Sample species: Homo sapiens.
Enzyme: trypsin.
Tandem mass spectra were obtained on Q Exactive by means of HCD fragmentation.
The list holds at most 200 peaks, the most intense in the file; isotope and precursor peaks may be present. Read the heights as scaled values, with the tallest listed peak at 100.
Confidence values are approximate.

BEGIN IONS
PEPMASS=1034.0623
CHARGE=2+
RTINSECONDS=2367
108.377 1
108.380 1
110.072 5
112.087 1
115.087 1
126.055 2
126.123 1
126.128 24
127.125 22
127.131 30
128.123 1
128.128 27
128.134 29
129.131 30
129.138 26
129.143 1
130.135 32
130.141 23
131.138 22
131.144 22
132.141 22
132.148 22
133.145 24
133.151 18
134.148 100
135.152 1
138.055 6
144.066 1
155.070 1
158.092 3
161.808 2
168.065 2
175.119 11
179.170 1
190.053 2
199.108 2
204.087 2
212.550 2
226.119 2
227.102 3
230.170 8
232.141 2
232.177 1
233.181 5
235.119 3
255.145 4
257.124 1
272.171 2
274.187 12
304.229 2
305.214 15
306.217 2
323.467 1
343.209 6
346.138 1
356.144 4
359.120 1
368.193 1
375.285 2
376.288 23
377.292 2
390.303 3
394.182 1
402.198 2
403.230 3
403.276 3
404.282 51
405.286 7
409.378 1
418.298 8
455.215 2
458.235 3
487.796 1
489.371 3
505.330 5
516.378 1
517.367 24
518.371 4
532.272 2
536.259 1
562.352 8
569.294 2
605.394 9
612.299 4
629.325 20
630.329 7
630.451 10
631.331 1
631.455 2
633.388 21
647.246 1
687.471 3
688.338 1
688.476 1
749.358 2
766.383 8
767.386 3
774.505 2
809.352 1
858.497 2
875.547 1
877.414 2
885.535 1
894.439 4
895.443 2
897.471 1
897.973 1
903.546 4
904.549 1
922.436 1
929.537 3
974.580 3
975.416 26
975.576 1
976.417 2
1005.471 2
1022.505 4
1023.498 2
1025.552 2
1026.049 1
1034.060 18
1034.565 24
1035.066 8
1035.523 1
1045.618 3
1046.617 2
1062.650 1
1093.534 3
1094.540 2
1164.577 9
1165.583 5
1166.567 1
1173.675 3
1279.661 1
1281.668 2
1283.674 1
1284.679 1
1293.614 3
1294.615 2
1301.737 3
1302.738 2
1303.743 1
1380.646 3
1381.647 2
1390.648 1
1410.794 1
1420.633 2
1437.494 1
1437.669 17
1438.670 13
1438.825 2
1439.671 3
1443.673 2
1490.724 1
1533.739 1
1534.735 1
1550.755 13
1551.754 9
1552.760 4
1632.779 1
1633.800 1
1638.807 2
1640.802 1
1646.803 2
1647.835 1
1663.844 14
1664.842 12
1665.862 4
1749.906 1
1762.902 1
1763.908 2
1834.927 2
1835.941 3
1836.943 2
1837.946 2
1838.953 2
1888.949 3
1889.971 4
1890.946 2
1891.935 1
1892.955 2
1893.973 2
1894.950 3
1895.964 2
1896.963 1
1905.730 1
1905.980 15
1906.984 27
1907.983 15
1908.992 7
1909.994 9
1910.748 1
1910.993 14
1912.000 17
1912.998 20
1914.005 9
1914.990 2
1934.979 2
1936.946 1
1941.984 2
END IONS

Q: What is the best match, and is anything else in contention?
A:
- [TMTpro]-VILGSEAAQQHPEEVR, confident

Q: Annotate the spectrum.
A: 134.15 -> reporter, 404.28 -> b1, 130.14 -> reporter, 129.13 -> reporter, 127.13 -> reporter, 128.13 -> reporter, 128.13 -> reporter, 129.14 -> reporter, 133.15 -> reporter, 517.37 -> b2, 126.13 -> reporter, 1034.57 -> p²⁺ M+1, 130.14 -> reporter, 376.29 -> a1, 131.14 -> reporter, 132.14 -> reporter, 127.13 -> reporter, 131.14 -> reporter, 132.15 -> reporter, 629.33 -> y5, 133.15 -> reporter, 1034.06 -> p²⁺, 1437.67 -> y13, 305.21 -> intact tag, 1663.84 -> y15, 1550.76 -> y14, 1438.67 -> y13 M+1, 1664.84 -> y15 M+1, 274.19 -> y2, 175.12 -> y1, 630.45 -> b3, 1551.75 -> y14 M+1, 1164.58 -> y10, 766.38 -> y6, 1035.07 -> p²⁺ M+2, 630.33 -> y5 M+1, 405.29 -> b1 M+1, 1165.58 -> y10 M+1, 110.07 -> immonium H, 894.44 -> y7, 903.55 -> b6, 518.37 -> b2 M+1, 1552.76 -> y14 M+2, 612.30 -> y5-NH3, 1022.51 -> y8, 356.14 -> int PEE, 1045.62 -> b8, 1293.61 -> y11, 1380.65 -> y12, 403.23 -> y3, 687.47 -> b4, 1439.67 -> y13 M+2, 489.37 -> a2, 1093.53 -> y9, 1173.68 -> b9, 1301.74 -> b10, 974.58 -> b7, 235.12 -> int HP, 767.39 -> y6 M+1, 158.09 -> y1-NH3, 227.10 -> int PE, 1094.54 -> y9 M+1, 1646.80 -> y15-NH3, 377.29 -> a1 M+1, 1005.47 -> y8-NH3, 1302.74 -> b10 M+1, 749.36 -> y6-NH3, 895.44 -> y7 M+1, 774.51 -> b5, 1381.65 -> y12 M+1, 1025.55 -> p-NH3²⁺, 877.41 -> y7-NH3, 455.22 -> int PEEV, 631.46 -> b3 M+1, 1420.63 -> y13-NH3, 532.27 -> y4, 306.22 -> intact tag M+1, 1046.62 -> b8 M+1, 199.11 -> int PE-CO, 1294.62 -> y11 M+1, 688.48 -> b4 M+1, 1026.05 -> p-NH3²⁺ M+1, 875.55 -> a6, 112.09 -> immonium R-NH3, 129.14 -> reporter, 904.55 -> b6 M+1, 257.12 -> int QQ, 126.12 -> reporter, 975.58 -> b7 M+1, 885.54 -> b6-H2O, 1533.74 -> y14-NH3, 394.18 -> int QQH, 631.33 -> y5 M+2, 897.47 -> b14²⁺, 128.12 -> reporter, 1303.74 -> b10 M+2, 897.97 -> b14²⁺ M+1, 1534.74 -> y14-NH3 M+1, 135.15 -> reporter

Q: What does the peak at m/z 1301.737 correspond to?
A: mz=1301.737; ion=b10; description=the first 10 residues (VILGSEAAQQ), charge 1+

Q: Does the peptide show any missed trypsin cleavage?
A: Missed cleavages: none.

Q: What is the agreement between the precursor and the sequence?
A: m/z calculated: 1034.0613. Resulting error: +0.9 ppm.